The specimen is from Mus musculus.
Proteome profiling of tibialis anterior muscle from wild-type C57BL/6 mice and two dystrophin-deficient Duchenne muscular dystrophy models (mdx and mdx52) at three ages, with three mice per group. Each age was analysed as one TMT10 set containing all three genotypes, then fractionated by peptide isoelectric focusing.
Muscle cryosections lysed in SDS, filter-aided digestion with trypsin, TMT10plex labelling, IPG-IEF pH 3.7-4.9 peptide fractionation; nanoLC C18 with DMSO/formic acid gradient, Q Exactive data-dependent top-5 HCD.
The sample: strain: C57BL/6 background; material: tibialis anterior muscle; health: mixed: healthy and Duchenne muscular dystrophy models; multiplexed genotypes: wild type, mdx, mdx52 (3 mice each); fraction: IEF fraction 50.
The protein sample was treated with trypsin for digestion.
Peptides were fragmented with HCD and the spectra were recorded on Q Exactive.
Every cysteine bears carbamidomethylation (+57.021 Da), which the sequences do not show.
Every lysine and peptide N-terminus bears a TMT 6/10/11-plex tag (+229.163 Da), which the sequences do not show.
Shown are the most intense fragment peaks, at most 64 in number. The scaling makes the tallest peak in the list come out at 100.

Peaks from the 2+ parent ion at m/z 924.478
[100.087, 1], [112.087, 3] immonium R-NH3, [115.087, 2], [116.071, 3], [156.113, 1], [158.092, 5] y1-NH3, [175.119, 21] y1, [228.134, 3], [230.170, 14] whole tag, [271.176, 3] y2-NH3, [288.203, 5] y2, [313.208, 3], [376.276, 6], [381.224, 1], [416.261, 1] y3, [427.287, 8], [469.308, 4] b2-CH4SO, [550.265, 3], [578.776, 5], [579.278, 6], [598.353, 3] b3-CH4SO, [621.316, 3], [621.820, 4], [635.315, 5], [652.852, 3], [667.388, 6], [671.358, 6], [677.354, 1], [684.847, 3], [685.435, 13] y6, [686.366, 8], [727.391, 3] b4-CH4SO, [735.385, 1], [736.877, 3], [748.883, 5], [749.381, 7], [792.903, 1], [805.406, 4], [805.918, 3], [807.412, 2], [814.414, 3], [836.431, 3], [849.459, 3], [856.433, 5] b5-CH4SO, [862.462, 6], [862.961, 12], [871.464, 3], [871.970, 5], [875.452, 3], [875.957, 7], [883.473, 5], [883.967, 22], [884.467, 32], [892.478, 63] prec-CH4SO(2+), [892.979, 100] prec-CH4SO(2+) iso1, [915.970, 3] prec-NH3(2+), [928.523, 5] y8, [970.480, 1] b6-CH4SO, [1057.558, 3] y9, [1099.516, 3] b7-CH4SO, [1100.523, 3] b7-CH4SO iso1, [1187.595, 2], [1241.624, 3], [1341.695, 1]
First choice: M[+15.9949]REEENEGIVQLR (fairly high, 90%)
Molecular formula: C73[13C]4H131N22[15N]O27S
Matched intensity: 54%
Protein: Cullin-5 (Cul5, Q9D5V5)
Taxon: Mus musculus
Measured neutral mass: 1846.941 Da